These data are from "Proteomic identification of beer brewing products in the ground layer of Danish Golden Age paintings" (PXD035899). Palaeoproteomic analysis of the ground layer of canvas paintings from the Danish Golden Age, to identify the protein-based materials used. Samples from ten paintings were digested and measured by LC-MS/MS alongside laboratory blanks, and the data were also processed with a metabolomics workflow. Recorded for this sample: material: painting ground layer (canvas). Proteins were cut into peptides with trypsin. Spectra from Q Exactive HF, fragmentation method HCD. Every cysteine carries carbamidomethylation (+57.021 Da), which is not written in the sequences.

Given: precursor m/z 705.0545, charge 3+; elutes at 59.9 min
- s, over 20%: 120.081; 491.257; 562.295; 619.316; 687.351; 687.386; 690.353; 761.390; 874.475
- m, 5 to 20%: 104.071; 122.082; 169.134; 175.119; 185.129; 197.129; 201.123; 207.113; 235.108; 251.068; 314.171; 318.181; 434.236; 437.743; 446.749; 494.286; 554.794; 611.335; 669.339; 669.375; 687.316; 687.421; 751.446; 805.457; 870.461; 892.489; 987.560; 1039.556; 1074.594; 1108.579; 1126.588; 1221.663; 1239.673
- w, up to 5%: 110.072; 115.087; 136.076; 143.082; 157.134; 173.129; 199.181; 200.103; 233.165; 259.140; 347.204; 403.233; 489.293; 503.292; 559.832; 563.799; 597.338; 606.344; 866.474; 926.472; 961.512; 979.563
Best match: FSPVSLHSALSLLAAGAGSATR
Est. probability: 99%
Mods: none
Calculated mass: 2112.1328 Da
Error: +4.2 ppm
Share of listed intensity explained: 71%
Bonds covered: 13 of 21
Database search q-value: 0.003
Residues whose order the peaks leave open: F1-S2, P3-A9, A20-T21
Peaks accounted for:
175.119	y1
347.204	y3
434.236	y4
491.257	y5
562.295	y6
619.316	y7
690.353	y8
761.390	y9
874.475	y10
437.743	y10^2
987.560	y11
494.286	y11^2
1074.594	y12
235.108	b2
926.472	b9
1039.556	b10
1126.588	b11
563.799	b11^2
1239.673	b12
259.140	y2-NH3
1108.579	b11-H2O
554.794	b11-H2O^2
1221.663	b12-H2O
611.335	b12-H2O^2
207.113	a2
115.087	internal AA-CO
143.082	internal AA
157.134	internal AL-CO
169.134	internal PV-CO
173.129	internal SL-CO
185.129	internal AL
197.129	internal PV
200.103	internal AAG
201.123	internal SL
110.072	imm H
120.081	imm F